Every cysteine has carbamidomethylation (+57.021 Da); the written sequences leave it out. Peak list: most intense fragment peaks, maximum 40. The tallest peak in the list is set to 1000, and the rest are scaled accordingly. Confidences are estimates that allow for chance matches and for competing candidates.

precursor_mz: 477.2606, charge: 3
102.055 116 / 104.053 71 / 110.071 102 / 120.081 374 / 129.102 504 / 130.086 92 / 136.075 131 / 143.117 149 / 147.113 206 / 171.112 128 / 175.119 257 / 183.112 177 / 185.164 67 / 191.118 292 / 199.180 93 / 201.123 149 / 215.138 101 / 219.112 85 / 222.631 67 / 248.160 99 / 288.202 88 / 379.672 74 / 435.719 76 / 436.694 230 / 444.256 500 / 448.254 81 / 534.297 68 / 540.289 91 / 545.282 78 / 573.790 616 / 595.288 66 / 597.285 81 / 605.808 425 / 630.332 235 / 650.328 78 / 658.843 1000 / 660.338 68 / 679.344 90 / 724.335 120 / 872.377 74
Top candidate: IGIGNNNGRPVYR (confidence 99%)
Chemical formula: C61H100N22O18
Theoretical neutral mass: 1428.7586 Da
Intensity explained: 37%
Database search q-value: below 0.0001
Protein's organism: Nasonia vitripennis
Residues whose order the peaks leave open: N5-R9, P10-Y12
Explained peaks:
136.075: immonium Y
143.117: a2
171.112: b2
175.119: y1
534.297: y4
545.282: y9^2
573.790: y10^2
630.332: y11^2
650.328: y12-17^2
658.843: y12^2

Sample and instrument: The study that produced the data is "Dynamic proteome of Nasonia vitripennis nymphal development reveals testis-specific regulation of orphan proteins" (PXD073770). Species of origin: Nasonia vitripennis. Digestion was done with trypsin. What were the spectra measured on? Q Exactive HF.